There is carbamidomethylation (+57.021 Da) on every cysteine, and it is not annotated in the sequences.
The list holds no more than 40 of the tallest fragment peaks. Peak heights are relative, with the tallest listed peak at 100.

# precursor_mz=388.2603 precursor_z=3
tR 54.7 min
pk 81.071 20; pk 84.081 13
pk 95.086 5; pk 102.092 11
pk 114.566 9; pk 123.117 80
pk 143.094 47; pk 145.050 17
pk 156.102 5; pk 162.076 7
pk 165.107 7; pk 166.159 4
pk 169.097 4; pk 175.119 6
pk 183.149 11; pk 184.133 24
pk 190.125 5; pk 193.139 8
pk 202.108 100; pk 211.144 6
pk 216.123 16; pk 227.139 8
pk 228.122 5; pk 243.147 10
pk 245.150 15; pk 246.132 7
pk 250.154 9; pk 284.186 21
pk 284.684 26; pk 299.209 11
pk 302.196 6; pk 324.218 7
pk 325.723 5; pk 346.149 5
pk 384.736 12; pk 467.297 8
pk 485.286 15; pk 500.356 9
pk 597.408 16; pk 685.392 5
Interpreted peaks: immonium K-17 at 84.081 | b2-17 at 169.097 | y1 at 175.119 | b3 at 299.209 | b5 at 467.297 | y4 at 500.356 | y5 at 597.408
Top hit: GKLPAVPIIVR
Match confidence: good, 90%
Alternative assignments: none
Calculated monoisotopic mass: 1161.7598 Da
Matched intensity: 11%
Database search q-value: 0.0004
Source protein: Large ribosomal subunit protein uL15/eL18 domain-containing protein (Esi_0032_0042, D7FX12)
Residues: 114-124
Measured neutral mass: 1161.759 Da
Order not shown by the fragments: G1-L3, P4-A5, I8-V10

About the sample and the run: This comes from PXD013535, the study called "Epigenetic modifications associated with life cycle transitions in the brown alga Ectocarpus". Sample species: Ectocarpus siliculosus. Sample conditions: strain: Ec32; material: histones from isolated nuclei; extract: acid-extracted histones, SDS-PAGE gel band, protease digest. Digestion was done with trypsin. Instrument: Q Exactive HF-X (fragmentation by HCD).